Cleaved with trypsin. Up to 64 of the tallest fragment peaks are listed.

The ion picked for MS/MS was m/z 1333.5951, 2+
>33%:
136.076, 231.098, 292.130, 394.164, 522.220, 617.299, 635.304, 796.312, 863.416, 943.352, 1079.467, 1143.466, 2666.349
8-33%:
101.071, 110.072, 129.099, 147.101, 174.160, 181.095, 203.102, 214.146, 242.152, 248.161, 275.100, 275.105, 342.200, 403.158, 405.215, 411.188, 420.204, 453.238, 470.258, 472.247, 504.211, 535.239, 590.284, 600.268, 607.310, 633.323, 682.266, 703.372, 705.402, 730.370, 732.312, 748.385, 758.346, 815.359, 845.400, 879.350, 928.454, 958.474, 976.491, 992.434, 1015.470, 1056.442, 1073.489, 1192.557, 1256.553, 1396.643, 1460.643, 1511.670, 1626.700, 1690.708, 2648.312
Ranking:
#1 TEYQLLDIDDGFLSLM[Oxidation]NM[Oxidation]DGDTK (confidence 0.99)
Molecular formula: C113H176N26O44S2 | Calculated mass: 2665.1775 Da | Bonds covered: 17 of 22 | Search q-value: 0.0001
Fragment ions: 248.16 = y2+, 420.20 = y4+, 535.24 = y5+, 682.27 = y6+, 796.31 = y7+, 943.35 = y8+, 1056.44 = y9+, 1143.47 = y10+, 1256.55 = y11+, 1460.64 = y13+, 1690.71 = y15+, 231.10 = b2+, 394.16 = b3+, 522.22 = b4+, 635.30 = b5+, 748.39 = b6+, 863.42 = b7+, 976.49 = b8+, 732.31 = y7-CH4SO+, 879.35 = y8-CH4SO+, 992.43 = y9-CH4SO+, 1079.47 = y10-CH4SO+, 1192.56 = y11-CH4SO+, 1396.64 = y13-CH4SO+, 1511.67 = y14-CH4SO+, 1626.70 = y15-CH4SO+, 504.21 = b4-H2O+, 617.30 = b5-H2O+, 730.37 = b6-H2O+, 845.40 = b7-H2O+, 958.47 = b8-H2O+, 203.10 = a2+, 607.31 = a5+, 242.15 = QL internal, 292.13 = YQ internal, 405.22 = YQL internal, 470.26 = QLLD internal, 101.07 = immonium Q, 136.08 = immonium Y